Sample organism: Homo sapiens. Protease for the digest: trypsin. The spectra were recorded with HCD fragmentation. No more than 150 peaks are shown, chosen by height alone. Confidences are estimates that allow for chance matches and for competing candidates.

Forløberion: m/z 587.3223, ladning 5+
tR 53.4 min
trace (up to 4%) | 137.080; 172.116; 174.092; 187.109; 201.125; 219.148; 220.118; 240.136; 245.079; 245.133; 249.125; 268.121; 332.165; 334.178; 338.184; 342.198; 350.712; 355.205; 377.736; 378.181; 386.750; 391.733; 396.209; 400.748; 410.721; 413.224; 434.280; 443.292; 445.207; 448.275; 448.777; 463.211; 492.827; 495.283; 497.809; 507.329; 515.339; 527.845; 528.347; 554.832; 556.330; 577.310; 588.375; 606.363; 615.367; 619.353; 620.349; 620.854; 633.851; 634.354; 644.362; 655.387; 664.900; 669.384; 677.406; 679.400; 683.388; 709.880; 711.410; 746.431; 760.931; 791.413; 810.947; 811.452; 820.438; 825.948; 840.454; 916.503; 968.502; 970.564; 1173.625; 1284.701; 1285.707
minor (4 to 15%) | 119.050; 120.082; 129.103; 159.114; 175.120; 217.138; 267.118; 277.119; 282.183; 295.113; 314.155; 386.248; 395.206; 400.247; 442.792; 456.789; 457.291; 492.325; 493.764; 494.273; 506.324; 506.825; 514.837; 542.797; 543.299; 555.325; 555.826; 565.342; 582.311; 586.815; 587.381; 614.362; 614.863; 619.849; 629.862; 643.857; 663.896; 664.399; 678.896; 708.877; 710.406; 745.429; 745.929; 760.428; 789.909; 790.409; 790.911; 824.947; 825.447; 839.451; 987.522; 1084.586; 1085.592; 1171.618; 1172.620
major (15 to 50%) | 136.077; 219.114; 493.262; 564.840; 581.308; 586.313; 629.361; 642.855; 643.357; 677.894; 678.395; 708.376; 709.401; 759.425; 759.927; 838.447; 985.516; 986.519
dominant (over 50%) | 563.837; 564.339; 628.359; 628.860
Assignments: imm F (120.082), imm Y (136.077), imm Y iso1 (137.080), internal SV-CO (159.114), y1+ (175.120), internal SV (187.109), internal LS (201.125), internal ML-CO (217.138), internal DE (245.079), internal ML (245.133), internal FE-CO (249.125), internal YM-CO (267.118), internal YM-CO iso1 (268.121), internal FE (277.119), b4++ (282.183), internal YM (295.113), internal MLS-H2O (314.155), internal MLS (332.165), internal SVF (334.178), y2+ (338.184), b5-NH3++ (342.198), b5++ (350.712), y6++ (355.205), y3-NH3+ (378.181), b6-NH3++ (391.733), y3+ (395.206), y3+ iso1 (396.209), b6++ (400.247), b6++ iso1 (400.748), y7-H2O++ (410.721), b7-NH3++ (448.275), b7-NH3++ iso1 (448.777), b7++ (456.789), b7++ iso1 (457.291), y8++ (493.262), y8++ iso1 (493.764), y4+ (494.273), b8-NH3++ (497.809), b8++ (506.324), b8++ iso1 (506.825), b8++ iso2 (507.329), y9++ (542.797), y9++ iso1 (543.299), b9-H2O++ (554.832), b9-NH3++ (555.325), b9-NH3++ iso1 (555.826), b9-NH3++ iso2 (556.330), b9++ (563.837), b9++ iso1 (564.339), b9++ iso2 (564.840), b9++ iso3 (565.342), y10-H2O++ (577.310), y5+ (581.308), y5+ iso1 (582.311), b10-H2O++ (619.353), b10-NH3++ (619.849), b10-NH3++ iso1 (620.349), b10-NH3++ iso2 (620.854), b10++ (628.359), b10++ iso1 (628.860), b10++ iso2 (629.361), b10++ iso3 (629.862), y11-H2O++ (633.851), y11-H2O++ iso1 (634.354), y11++ (642.855), y11++ iso1 (643.357), y11++ iso2 (643.857), y11++ iso3 (644.362), b11-NH3++ (669.384), b11++ (677.894), b11++ iso1 (678.395), b11++ iso2 (678.896), b11++ iso3 (679.400), b5-NH3+ (683.388), y12++ (708.376), y12++ iso1 (708.877), y6+ (709.401), y6+ iso1 (710.406), y6+ iso2 (711.410), b12++ (759.425), b12++ iso1 (759.927), b12++ iso2 (760.428), b12++ iso3 (760.931), y13++ (789.909), y13++ iso1 (790.409), y13++ iso2 (790.911), y13++ iso3 (791.413), y7-H2O+ (820.438), b13++ (824.947), b13++ iso1 (825.447), b13++ iso2 (825.948), y7+ (838.447), y7+ iso1 (839.451), y7+ iso2 (840.454), y8+ (985.516), y8+ iso1 (986.519), y8+ iso2 (987.522), y9+ (1084.586), y9+ iso1 (1085.592), y10+ (1171.618), y10+ iso1 (1172.620), y10+ iso2 (1173.625), y11+ (1284.701), y11+ iso1 (1285.707)
Proposed sequence: RHRLHVIVDEVYMLSVFEKSVGYR (confidence 0.99)
PTMs: none
Calculated monoisotopic mass: 2931.5542 Da
Explained intensity: 85%
Organism: Homo sapiens
Measured neutral mass: 2931.575 Da
Order not shown by the fragments: R1-L4